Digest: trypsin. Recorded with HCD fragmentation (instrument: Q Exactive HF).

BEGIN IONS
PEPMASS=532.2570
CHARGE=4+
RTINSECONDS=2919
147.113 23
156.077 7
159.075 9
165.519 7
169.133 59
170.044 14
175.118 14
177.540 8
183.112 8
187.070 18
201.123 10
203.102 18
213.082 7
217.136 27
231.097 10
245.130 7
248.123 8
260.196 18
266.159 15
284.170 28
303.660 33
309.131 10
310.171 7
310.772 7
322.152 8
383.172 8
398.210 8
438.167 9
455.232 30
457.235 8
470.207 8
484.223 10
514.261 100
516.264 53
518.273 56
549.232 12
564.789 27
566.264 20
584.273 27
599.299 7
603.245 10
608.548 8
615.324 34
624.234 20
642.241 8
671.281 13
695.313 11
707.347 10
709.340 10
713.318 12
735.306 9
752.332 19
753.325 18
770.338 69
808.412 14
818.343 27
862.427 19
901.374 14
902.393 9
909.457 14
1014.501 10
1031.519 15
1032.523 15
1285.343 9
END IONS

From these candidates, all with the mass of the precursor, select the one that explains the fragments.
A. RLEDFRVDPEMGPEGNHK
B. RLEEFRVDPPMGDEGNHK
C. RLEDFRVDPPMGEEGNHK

Candidate C.

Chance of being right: 99%
Identified fragments: 147.113 y1, 284.170 y2, 398.210 y3, 455.232 y4, 584.273 y5, 713.318 y6, 770.338 y7, 901.374 y8, 514.261 b4, 1031.519 b8, 516.264 b8^2, 564.789 b9^2, 707.347 b12^2, 266.159 y2-H2O, 566.264 y5-H2O, 695.313 y6-H2O, 752.332 y7-H2O, 1014.501 b8-NH3, 709.340 prec^3, 159.075 int. GE-CO, 187.070 int. GE, 309.131 int. GNH, 383.172 int. PPMG, 438.167 int. EGNH, 1032.523 b8+i